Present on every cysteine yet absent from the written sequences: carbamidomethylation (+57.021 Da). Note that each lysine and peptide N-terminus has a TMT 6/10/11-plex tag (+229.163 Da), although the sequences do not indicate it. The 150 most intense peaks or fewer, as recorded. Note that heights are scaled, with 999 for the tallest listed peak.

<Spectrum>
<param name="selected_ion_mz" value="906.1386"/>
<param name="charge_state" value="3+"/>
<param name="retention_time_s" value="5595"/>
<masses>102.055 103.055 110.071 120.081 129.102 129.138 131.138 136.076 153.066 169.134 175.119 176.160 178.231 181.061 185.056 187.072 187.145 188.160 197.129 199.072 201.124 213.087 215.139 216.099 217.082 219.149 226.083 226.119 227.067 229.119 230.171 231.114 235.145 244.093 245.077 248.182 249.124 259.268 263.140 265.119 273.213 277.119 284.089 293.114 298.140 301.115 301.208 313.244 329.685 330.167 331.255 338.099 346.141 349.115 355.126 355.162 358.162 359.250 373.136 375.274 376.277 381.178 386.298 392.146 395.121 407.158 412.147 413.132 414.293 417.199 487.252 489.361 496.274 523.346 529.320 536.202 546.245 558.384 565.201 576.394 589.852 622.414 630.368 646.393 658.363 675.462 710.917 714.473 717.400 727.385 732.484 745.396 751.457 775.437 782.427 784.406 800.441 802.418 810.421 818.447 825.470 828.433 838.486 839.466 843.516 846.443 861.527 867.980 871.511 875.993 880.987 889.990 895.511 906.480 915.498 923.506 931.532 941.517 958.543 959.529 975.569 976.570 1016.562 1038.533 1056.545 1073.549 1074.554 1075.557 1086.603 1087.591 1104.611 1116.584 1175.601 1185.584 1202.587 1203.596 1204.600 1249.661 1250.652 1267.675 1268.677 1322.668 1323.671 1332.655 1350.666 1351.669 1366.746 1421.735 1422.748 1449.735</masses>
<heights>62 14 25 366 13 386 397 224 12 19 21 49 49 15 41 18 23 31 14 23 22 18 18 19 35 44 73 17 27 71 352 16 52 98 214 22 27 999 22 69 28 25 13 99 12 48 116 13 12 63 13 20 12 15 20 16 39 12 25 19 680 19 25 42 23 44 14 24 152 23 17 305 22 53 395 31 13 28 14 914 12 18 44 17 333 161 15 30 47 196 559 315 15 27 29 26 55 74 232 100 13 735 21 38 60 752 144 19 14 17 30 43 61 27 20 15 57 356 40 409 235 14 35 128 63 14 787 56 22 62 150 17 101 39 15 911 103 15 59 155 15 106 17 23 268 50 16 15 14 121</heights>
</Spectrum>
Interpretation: AIDESTIDEFVYENEGVSLK
Conf.: 99%
Modifications: only the fixed ones
Elemental formula: C115[13C]8H192N24[15N]2O42
Precursor error: +1.6 ppm
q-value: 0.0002
Protein match: Biotin carboxyl carrier protein of acetyl-CoA carboxylase (accB, P49786)
Taxon: Bacillus subtilis
Measured neutral mass: 2715.394 Da
Fragment annotation:
376.277 → y1+
489.361 → y2+
576.394 → y3+
675.462 → y4+
732.484 → y5+
861.527 → y6+
975.569 → y7+
1104.611 → y8+
1267.675 → y9+
1366.746 → y10+
301.208 → b1+
414.293 → b2+
529.320 → b3+
658.363 → b4+
745.396 → b5+
846.443 → b6+
959.529 → b7+
1074.554 → b8+
1203.596 → b9+
1350.666 → b10+
1449.735 → b11+
359.250 → y1-NH3+
558.384 → y3-H2O+
714.473 → y5-H2O+
843.516 → y6-H2O+
958.543 → y7-NH3+
1086.603 → y8-H2O+
1087.591 → y8-NH3+
1249.661 → y9-H2O+
1250.652 → y9-NH3+
727.385 → b5-H2O+
828.433 → b6-H2O+
941.517 → b7-H2O+
1056.545 → b8-H2O+
1185.584 → b9-H2O+
1332.655 → b10-H2O+
273.213 → a1+
386.298 → a2+
630.368 → a4+
717.400 → a5+
818.447 → a6+
931.532 → a7+
1175.601 → a9+
1322.668 → a10+
1421.735 → a11+
187.072 → internal EG
187.145 → internal TI-CO
197.129 → internal TI-H2O
199.072 → internal ES-H2O
201.124 → internal SL
215.139 → internal TI
216.099 → internal EN-CO
217.082 → internal ES
226.083 → internal EN-H2O
227.067 → internal DE-H2O
229.119 → internal ID
235.145 → internal VY-CO
244.093 → internal EN
245.077 → internal DE
249.124 → internal EF-CO
263.140 → internal VY
265.119 → internal YE-CO
277.119 → internal EF
293.114 → internal YE
301.115 → internal NEG
330.167 → internal TID
355.126 → internal ENE-H2O
358.162 → internal IDE
373.136 → internal ENE
392.146 → internal DEF
407.158 → internal YEN
417.199 → internal STID
536.202 → internal YENE
102.055 → imm. E
120.081 → imm. F
136.076 → imm. Y
230.171 → tag ion
129.138 → reporter ion
131.138 → reporter ion
976.570 → y7+ 13C
1075.557 → b8+ 13C
1204.600 → b9+ 13C
1268.677 → y9+ 13C
1323.671 → a10+ 13C
1351.669 → b10+ 13C
1422.748 → a11+ 13C

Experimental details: The sample originates from Bacillus subtilis PY79. Sample details: strain: PY79; material: mature spores; extract: high pH reversed-phase peptide fraction; fraction: 2. Cleavage enzyme: trypsin. The instrument in this experiment was Orbitrap Fusion.